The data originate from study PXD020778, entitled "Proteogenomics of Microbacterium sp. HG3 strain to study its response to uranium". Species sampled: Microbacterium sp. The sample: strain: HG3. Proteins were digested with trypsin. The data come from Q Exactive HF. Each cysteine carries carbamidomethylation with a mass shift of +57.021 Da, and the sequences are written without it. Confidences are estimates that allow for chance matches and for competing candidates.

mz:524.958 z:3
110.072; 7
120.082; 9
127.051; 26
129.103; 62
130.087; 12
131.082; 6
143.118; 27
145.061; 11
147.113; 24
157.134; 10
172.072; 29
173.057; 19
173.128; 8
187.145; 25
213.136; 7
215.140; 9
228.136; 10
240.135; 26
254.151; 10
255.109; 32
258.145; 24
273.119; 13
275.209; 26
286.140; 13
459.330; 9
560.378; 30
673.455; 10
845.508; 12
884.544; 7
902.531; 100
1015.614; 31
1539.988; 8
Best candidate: DGINGTLGGDITALKK (99%)
Modified residues: none; Calculated mass: 1571.8519 Da; Explained intensity: 77%; Bonds covered: 10 of 15; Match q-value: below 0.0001; Neutral mass: 1571.852 Da; Stretches of unproven order: D1-G2, N4-T6, G9-D10, A13-L14
Ion assignments: 129.103 = y1-H2O | 130.087 = y1-NH3 | 145.061 = a2 | 147.113 = y1 | 172.072 = internal-NG | 173.057 = b2 | 187.145 = internal-TL-CO | 215.140 = internal-TL | 228.136 = internal-IN | 255.109 = internal-NGT-H2O | 258.145 = a3 | 273.119 = internal-NGT | 275.209 = y2 | 286.140 = b3 | 459.330 = y4 | 560.378 = y5 | 673.455 = y6 | 845.508 = y8 | 902.531 = y9 | 1015.614 = y10